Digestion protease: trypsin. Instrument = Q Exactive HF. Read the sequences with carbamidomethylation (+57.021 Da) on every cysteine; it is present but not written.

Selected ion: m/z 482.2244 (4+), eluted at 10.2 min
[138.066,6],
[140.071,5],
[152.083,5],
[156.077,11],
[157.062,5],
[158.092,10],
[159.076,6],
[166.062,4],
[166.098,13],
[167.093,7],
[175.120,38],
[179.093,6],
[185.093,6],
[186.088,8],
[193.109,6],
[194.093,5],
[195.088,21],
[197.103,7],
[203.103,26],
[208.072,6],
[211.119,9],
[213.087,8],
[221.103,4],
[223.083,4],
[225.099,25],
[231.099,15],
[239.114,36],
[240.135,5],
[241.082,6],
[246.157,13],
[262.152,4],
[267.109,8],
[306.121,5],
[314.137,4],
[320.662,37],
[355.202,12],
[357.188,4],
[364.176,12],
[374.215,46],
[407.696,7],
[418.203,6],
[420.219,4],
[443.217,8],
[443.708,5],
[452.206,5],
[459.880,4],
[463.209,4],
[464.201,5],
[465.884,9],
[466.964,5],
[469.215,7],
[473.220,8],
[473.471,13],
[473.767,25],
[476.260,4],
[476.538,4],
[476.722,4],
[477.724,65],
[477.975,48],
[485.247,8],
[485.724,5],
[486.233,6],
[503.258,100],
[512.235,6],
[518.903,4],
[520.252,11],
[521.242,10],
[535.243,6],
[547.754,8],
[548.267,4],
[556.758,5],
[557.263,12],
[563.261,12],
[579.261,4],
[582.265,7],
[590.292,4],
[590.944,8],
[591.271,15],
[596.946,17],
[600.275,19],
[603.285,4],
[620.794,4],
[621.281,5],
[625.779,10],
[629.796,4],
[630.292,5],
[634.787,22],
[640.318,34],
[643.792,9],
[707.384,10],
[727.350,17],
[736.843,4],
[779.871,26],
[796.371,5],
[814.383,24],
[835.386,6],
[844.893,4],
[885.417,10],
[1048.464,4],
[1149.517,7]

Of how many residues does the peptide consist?
Length: 18 residues.

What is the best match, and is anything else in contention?
HTESSSRGQAASSHEQAR
Assignment confidence: 99%

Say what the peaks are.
{"y(1)-NH3+": 158.092, "internal AS": 159.076, "y(1)+": 175.120, "internal GQ": 186.088, "internal SH-CO": 197.103, "internal TE-CO": 203.103, "a(2)+": 211.119, "internal TE-H2O": 213.087, "b(2)-H2O+": 221.103, "internal SH": 225.099, "internal TE": 231.099, "b(2)+": 239.114, "y(2)+": 246.157, "internal HE": 267.109, "y(5)++": 320.662, "y(3)-NH3+": 357.188, "y(6)++": 364.176, "y(3)+": 374.215, "y(7)++": 407.696, "internal SSSR": 418.203, "y(8)++": 443.217, "b(9)-H2O++": 476.722, "prec-H2O++++": 477.724, "prec-H2O++++ 13C": 477.975, "y(4)-H2O+": 485.247, "b(9)++": 485.724, "y(4)-NH3+": 486.233, "y(4)+": 503.258, "b(10)-H2O++": 512.235, "y(15)+++": 520.252, "b(10)++": 521.242, "b(11)-H2O++": 547.754, "b(11)++": 556.758, "y(16)+++": 563.261, "b(12)-H2O++": 591.271, "y(17)+++": 596.946, "b(12)++": 600.275, "b(13)-H2O++": 634.787, "y(5)+": 640.318, "b(13)++": 643.792, "y(6)+": 727.350, "y(15)++": 779.871, "y(7)-H2O+": 796.371, "y(7)+": 814.383, "y(16)-H2O++": 835.386, "y(8)+": 885.417}

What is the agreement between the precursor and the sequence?
Error in ppm: -2.6 (calculated m/z 482.2257).

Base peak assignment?
That peak, m/z 503.258, is y(4)+: the last 4 residues (EQAR), charge 1+.

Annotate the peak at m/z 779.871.
The peak at m/z 779.871 is y(15)++: the last 15 residues (SSSRGQAASSHEQAR), charge 2+.

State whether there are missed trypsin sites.
The peptide has 1, after R7.